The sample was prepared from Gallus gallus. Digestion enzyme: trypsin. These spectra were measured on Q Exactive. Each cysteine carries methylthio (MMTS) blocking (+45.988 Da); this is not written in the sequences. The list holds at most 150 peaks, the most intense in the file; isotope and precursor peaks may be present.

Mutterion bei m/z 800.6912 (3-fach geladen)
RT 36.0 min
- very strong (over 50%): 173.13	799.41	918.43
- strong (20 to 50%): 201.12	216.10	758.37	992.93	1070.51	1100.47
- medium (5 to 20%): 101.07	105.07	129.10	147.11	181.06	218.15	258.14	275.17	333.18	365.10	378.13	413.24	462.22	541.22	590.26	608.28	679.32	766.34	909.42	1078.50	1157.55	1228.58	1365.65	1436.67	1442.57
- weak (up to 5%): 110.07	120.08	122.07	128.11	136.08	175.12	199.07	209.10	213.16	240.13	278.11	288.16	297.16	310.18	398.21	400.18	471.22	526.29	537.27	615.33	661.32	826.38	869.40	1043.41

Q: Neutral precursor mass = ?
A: The calculation (m/z − 1.00728) × 3 returns 2399.052 Da.

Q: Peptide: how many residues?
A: Its length is 23 residues.

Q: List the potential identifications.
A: TVSQCPSSQAHASPSQPAQEDAK (very high)

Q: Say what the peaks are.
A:
147.11 → y1
218.15 → y2
333.18 → y3
462.22 → y4
661.32 → y6
758.37 → y7
1070.51 → y10
1157.55 → y11
1228.58 → y12
1365.65 → y13
1436.67 → y14
826.38 → y16++
918.43 → y18++
992.93 → y19++
1100.47 → y21++
201.12 → b2
288.16 → b3
869.40 → y8-NH3
909.42 → y18-H2O++
398.21 → b4-H2O
173.13 → a2
209.10 → int(AH)
216.10 → int(SQ)
297.16 → int(QPA)
365.10 → int(SQC)
400.18 → int(PSSQ)
471.22 → int(PSSQA)
541.22 → int(PAQED)
608.28 → int(PSSQAH)
101.07 → imm(Q)
110.07 → imm(H)

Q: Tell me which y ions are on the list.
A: y1, y2, y3, y4, y6, y7, y10, y11, y12, y13, y14, y16, y18, y19 and y21.

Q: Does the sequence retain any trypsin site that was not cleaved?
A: Zero.